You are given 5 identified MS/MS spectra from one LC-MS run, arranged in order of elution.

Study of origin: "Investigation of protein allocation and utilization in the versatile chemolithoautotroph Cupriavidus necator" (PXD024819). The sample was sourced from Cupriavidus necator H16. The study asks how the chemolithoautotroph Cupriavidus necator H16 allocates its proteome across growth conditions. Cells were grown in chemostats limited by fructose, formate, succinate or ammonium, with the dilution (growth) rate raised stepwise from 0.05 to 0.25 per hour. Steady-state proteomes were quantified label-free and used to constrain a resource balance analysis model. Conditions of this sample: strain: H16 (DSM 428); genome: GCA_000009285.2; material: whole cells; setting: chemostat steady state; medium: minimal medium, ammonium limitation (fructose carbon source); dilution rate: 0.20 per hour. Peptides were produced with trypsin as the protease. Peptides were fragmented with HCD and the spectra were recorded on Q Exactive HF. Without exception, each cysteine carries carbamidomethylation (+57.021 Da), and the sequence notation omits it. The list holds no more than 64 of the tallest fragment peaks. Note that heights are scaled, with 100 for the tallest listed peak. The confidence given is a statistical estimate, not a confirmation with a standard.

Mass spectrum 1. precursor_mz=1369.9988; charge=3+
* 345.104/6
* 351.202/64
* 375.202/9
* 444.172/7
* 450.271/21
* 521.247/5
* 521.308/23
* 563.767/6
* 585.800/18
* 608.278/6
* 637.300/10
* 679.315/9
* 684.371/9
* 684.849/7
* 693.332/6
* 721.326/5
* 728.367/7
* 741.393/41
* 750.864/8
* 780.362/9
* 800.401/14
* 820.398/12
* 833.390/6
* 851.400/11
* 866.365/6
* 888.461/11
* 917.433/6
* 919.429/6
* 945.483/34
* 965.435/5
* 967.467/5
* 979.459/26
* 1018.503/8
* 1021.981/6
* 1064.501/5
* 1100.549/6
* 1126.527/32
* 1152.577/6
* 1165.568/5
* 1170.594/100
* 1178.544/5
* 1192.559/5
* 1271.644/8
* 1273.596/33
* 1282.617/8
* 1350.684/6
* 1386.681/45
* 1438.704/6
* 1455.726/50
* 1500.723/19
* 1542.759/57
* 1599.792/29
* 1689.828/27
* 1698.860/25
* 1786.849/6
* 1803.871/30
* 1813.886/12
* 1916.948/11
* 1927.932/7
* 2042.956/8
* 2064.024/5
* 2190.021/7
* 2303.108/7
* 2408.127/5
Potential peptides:
1. TNAPHSATAQFFINVVDNDFLNFSSPTPQGFGYAVFGK selected as M+2 (confidence 0.99)
Explained peaks:
* 345.104/6 <int DND>
* 351.202/64 <y3>
* 375.202/9 <int FIN>
* 444.172/7 <int VDND>
* 450.271/21 <y4>
* 521.247/5 <b5>
* 521.308/23 <y5>
* 563.767/6 <b11^2>
* 585.800/18 <y11^2>
* 608.278/6 <b6>
* 637.300/10 <b12^2>
* 679.315/9 <b7>
* 684.371/9 <y6>
* 684.849/7 <y13^2>
* 693.332/6 <?>
* 721.326/5 <?>
* 728.367/7 <y14^2>
* 741.393/41 <y7>
* 750.864/8 <b14^2>
* 780.362/9 <b8>
* 800.401/14 <b15^2>
* 820.398/12 <?>
* 833.390/6 <b9-H2O>
* 851.400/11 <b9>
* 866.365/6 <?>
* 888.461/11 <y8>
* 917.433/6 <?>
* 919.429/6 <?>
* 945.483/34 <y9>
* 965.435/5 <?>
* 967.467/5 <?>
* 979.459/26 <b10>
* 1018.503/8 <?>
* 1021.981/6 <b19^2>
* 1064.501/5 <?>
* 1100.549/6 <?>
* 1126.527/32 <b11>
* 1152.577/6 <?>
* 1165.568/5 <?>
* 1170.594/100 <y11>
* 1178.544/5 <?>
* 1192.559/5 <?>
* 1271.644/8 <y12>
* 1273.596/33 <b12>
* 1282.617/8 <b23^2>
* 1350.684/6 <y13-H2O>
* 1386.681/45 <b13>
* 1438.704/6 <y14-NH3>
* 1455.726/50 <y14>
* 1500.723/19 <b14>
* 1542.759/57 <y15>
* 1599.792/29 <b15>
* 1689.828/27 <y16>
* 1698.860/25 <b16>
* 1786.849/6 <y17-NH3>
* 1803.871/30 <y17>
* 1813.886/12 <b17>
* 1916.948/11 <y18>
* 1927.932/7 <b18>
* 2042.956/8 <b19>
* 2064.024/5 <y19>
* 2190.021/7 <b20>
* 2303.108/7 <b21>
* 2408.127/5 <y22>

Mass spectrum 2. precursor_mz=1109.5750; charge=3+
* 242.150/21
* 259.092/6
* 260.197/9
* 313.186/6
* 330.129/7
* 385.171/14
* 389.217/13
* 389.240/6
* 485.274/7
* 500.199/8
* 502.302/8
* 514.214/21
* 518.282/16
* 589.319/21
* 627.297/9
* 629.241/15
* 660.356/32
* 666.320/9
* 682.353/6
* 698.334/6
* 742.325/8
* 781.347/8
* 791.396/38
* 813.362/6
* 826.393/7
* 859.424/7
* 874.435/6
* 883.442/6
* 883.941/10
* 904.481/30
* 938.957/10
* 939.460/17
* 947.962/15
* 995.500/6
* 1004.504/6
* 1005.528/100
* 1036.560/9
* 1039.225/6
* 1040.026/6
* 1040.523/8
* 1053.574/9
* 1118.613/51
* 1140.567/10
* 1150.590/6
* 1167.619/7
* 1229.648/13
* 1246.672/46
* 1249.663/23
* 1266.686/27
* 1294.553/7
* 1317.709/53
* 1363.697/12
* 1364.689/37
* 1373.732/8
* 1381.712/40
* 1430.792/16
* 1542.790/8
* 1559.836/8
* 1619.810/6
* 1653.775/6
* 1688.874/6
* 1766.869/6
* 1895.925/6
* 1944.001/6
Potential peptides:
1. QIFLVDTHVNVDPSAEELAQITLMAAEELK selected as M+2 (confidence 0.95)
Explained peaks:
* 242.150/21 <b2>
* 259.092/6 <int EE>
* 260.197/9 <y2>
* 313.186/6 <int VNV>
* 330.129/7 <int AEE>
* 385.171/14 <int PSAE>
* 389.217/13 <b3>
* 389.240/6 <y3>
* 485.274/7 <b4-NH3>
* 500.199/8 <?>
* 502.302/8 <b4>
* 514.214/21 <int PSAEE>
* 518.282/16 <y4>
* 589.319/21 <y5>
* 627.297/9 <int PSAEEL>
* 629.241/15 <?>
* 660.356/32 <y6>
* 666.320/9 <?>
* 682.353/6 <b12-H2O^2>
* 698.334/6 <?>
* 742.325/8 <?>
* 781.347/8 <?>
* 791.396/38 <y7>
* 813.362/6 <?>
* 826.393/7 <?>
* 859.424/7 <?>
* 874.435/6 <b16-H2O^2>
* 883.442/6 <b16^2>
* 883.941/10 <b16^2 M+1>
* 904.481/30 <y8>
* 938.957/10 <b17-H2O^2>
* 939.460/17 <b17-H2O^2 M+1>
* 947.962/15 <b17^2>
* 995.500/6 <b18-H2O^2>
* 1004.504/6 <b18^2>
* 1005.528/100 <y9>
* 1036.560/9 <?>
* 1039.225/6 <?>
* 1040.026/6 <b19^2>
* 1040.523/8 <b19^2 M+1>
* 1053.574/9 <b9>
* 1118.613/51 <y10>
* 1140.567/10 <?>
* 1150.590/6 <b10-NH3>
* 1167.619/7 <b10>
* 1229.648/13 <y11-NH3>
* 1246.672/46 <y11>
* 1249.663/23 <b11-NH3>
* 1266.686/27 <b11>
* 1294.553/7 <?>
* 1317.709/53 <y12>
* 1363.697/12 <b12-H2O>
* 1364.689/37 <b12-NH3>
* 1373.732/8 <?>
* 1381.712/40 <b12>
* 1430.792/16 <y13>
* 1542.790/8 <?>
* 1559.836/8 <y14>
* 1619.810/6 <b15-NH3>
* 1653.775/6 <?>
* 1688.874/6 <y15>
* 1766.869/6 <?>
* 1895.925/6 <?>
* 1944.001/6 <y18>

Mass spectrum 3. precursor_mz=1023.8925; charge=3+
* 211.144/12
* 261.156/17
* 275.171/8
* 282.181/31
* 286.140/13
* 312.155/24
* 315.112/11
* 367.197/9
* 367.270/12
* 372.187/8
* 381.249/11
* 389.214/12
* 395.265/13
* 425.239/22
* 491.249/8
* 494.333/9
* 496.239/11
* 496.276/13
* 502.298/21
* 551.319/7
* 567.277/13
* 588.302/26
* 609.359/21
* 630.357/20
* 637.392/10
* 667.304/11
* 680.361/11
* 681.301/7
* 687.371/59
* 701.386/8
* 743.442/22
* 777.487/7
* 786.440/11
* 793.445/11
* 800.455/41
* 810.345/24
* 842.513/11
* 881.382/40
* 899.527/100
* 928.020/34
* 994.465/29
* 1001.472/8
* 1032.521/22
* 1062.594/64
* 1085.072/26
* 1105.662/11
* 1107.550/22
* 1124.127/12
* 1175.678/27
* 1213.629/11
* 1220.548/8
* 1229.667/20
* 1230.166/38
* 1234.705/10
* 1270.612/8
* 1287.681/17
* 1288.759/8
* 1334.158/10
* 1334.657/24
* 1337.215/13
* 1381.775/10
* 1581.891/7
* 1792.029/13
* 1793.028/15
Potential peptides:
1. IVPVDIYVPGCPPTAEALIYGVIQLQNK selected as M+2 (confidence 0.90)
Explained peaks:
* 211.144/12 <?>
* 261.156/17 <y2>
* 275.171/8 <?>
* 282.181/31 <?>
* 286.140/13 <?>
* 312.155/24 <int PVD>
* 315.112/11 <int PGC>
* 367.197/9 <int PPTA>
* 367.270/12 <?>
* 372.187/8 <y3-NH3>
* 381.249/11 <?>
* 389.214/12 <y3>
* 395.265/13 <?>
* 425.239/22 <int PVDI>
* 491.249/8 <int VDIY>
* 494.333/9 <?>
* 496.239/11 <int PPTAE>
* 496.276/13 <?>
* 502.298/21 <y4>
* 551.319/7 <?>
* 567.277/13 <int PPTAEA>
* 588.302/26 <int PVDIY>
* 609.359/21 <?>
* 630.357/20 <y5>
* 637.392/10 <b6>
* 667.304/11 <?>
* 680.361/11 <?>
* 681.301/7 <?>
* 687.371/59 <int PVDIYV>
* 701.386/8 <?>
* 743.442/22 <y6>
* 777.487/7 <?>
* 786.440/11 <?>
* 793.445/11 <?>
* 800.455/41 <b7>
* 810.345/24 <?>
* 842.513/11 <y7>
* 881.382/40 <?>
* 899.527/100 <b8>
* 928.020/34 <y17^2>
* 994.465/29 <?>
* 1001.472/8 <?>
* 1032.521/22 <?>
* 1062.594/64 <y9>
* 1085.072/26 <y20^2>
* 1105.662/11 <?>
* 1107.550/22 <?>
* 1124.127/12 <?>
* 1175.678/27 <y10>
* 1213.629/11 <b11>
* 1220.548/8 <?>
* 1229.667/20 <?>
* 1230.166/38 <?>
* 1234.705/10 <?>
* 1270.612/8 <?>
* 1287.681/17 <?>
* 1288.759/8 <y11>
* 1334.158/10 <?>
* 1334.657/24 <?>
* 1337.215/13 <?>
* 1381.775/10 <?>
* 1581.891/7 <?>
* 1792.029/13 <?>
* 1793.028/15 <?>

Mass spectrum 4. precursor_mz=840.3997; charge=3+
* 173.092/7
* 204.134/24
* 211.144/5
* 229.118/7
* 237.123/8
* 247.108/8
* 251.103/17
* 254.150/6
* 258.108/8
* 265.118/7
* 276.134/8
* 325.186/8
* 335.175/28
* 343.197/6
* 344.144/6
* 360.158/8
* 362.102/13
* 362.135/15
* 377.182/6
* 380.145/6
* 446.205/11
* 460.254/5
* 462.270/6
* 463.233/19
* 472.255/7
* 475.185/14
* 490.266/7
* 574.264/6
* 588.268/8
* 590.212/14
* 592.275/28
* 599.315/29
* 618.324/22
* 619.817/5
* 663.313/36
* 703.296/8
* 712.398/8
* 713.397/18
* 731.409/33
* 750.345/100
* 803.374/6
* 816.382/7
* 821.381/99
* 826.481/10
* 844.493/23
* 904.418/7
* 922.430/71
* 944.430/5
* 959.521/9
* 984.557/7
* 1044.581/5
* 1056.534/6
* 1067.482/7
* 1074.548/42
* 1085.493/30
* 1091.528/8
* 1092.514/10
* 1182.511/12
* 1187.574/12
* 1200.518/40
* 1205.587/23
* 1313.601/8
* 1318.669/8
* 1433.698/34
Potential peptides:
1. IGTAFQLIDDMLDYTASAEQMGK selected as M+1 (confidence 0.99)
Explained peaks:
* 173.092/7 <int TA>
* 204.134/24 <y2>
* 211.144/5 <?>
* 229.118/7 <int ID>
* 237.123/8 <int YT-CO>
* 247.108/8 <int YT-H2O>
* 251.103/17 <?>
* 254.150/6 <b3-H2O>
* 258.108/8 <int EQ>
* 265.118/7 <int YT>
* 276.134/8 <int FQ>
* 325.186/8 <b4-H2O>
* 335.175/28 <y3>
* 343.197/6 <b4>
* 344.144/6 <int IDD>
* 360.158/8 <int DML>
* 362.102/13 <int DDM>
* 362.135/15 <int DYT-H2O>
* 377.182/6 <int GTAF>
* 380.145/6 <int DYT>
* 446.205/11 <y4-NH3>
* 460.254/5 <int AFQL>
* 462.270/6 <a5>
* 463.233/19 <y4>
* 472.255/7 <b5-H2O>
* 475.185/14 <int IDDM>
* 490.266/7 <b5>
* 574.264/6 <y5-H2O>
* 588.268/8 <?>
* 590.212/14 <?>
* 592.275/28 <y5>
* 599.315/29 <?>
* 618.324/22 <b6>
* 619.817/5 <?>
* 663.313/36 <y6>
* 703.296/8 <?>
* 712.398/8 <?>
* 713.397/18 <b7-H2O>
* 731.409/33 <b7>
* 750.345/100 <y7>
* 803.374/6 <y8-H2O>
* 816.382/7 <?>
* 821.381/99 <y8>
* 826.481/10 <b8-H2O>
* 844.493/23 <b8>
* 904.418/7 <y9-H2O>
* 922.430/71 <y9>
* 944.430/5 <?>
* 959.521/9 <b9>
* 984.557/7 <?>
* 1044.581/5 <?>
* 1056.534/6 <b10-H2O>
* 1067.482/7 <y10-H2O>
* 1074.548/42 <b10>
* 1085.493/30 <y10>
* 1091.528/8 <?>
* 1092.514/10 <?>
* 1182.511/12 <y11-H2O>
* 1187.574/12 <b11-H2O>
* 1200.518/40 <y11>
* 1205.587/23 <b11>
* 1313.601/8 <y12>
* 1318.669/8 <b12>
* 1433.698/34 <b13>

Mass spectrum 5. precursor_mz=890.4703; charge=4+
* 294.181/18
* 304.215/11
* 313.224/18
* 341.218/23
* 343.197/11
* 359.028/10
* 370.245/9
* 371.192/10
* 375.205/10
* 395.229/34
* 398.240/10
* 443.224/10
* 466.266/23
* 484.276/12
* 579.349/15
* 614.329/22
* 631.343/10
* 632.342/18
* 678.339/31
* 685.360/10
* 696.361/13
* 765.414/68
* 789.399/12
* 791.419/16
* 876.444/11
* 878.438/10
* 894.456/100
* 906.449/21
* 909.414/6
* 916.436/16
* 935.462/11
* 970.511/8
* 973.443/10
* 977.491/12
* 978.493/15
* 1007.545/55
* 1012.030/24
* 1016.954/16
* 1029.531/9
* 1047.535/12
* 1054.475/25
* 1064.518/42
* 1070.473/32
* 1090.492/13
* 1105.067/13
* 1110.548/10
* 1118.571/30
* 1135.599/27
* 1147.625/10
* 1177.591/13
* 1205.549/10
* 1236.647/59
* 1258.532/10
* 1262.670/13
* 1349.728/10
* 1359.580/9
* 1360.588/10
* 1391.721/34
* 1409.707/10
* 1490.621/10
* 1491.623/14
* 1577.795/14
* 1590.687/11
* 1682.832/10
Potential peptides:
1. AGIVGSFPALN[+0.9840]ARPAELLDEWLTQIEGELATFK selected as M+1 (confidence 0.90)
Explained peaks:
* 294.181/18 <y2>
* 304.215/11 <?>
* 313.224/18 <a4>
* 341.218/23 <b4>
* 343.197/11 <int LTQ>
* 359.028/10 <?>
* 370.245/9 <a5>
* 371.192/10 <int QIE>
* 375.205/10 <?>
* 395.229/34 <y3>
* 398.240/10 <b5>
* 443.224/10 <?>
* 466.266/23 <y4>
* 484.276/12 <?>
* 579.349/15 <y5>
* 614.329/22 <b7-H2O>
* 631.343/10 <?>
* 632.342/18 <b7>
* 678.339/31 <?>
* 685.360/10 <?>
* 696.361/13 <?>
* 765.414/68 <y7>
* 789.399/12 <?>
* 791.419/16 <?>
* 876.444/11 <y8-H2O>
* 878.438/10 <?>
* 894.456/100 <y8>
* 906.449/21 <?>
* 909.414/6 <?>
* 916.436/16 <?>
* 935.462/11 <?>
* 970.511/8 <?>
* 973.443/10 <?>
* 977.491/12 <?>
* 978.493/15 <?>
* 1007.545/55 <y9>
* 1012.030/24 <b20^2>
* 1016.954/16 <?>
* 1029.531/9 <?>
* 1047.535/12 <?>
* 1054.475/25 <?>
* 1064.518/42 <?>
* 1070.473/32 <?>
* 1090.492/13 <?>
* 1105.067/13 <b21^2>
* 1110.548/10 <?>
* 1118.571/30 <y10-NH3>
* 1135.599/27 <y10>
* 1147.625/10 <?>
* 1177.591/13 <?>
* 1205.549/10 <?>
* 1236.647/59 <y11>
* 1258.532/10 <?>
* 1262.670/13 <?>
* 1349.728/10 <y12>
* 1359.580/9 <?>
* 1360.588/10 <?>
* 1391.721/34 <?>
* 1409.707/10 <?>
* 1490.621/10 <?>
* 1491.623/14 <?>
* 1577.795/14 <?>
* 1590.687/11 <?>
* 1682.832/10 <?>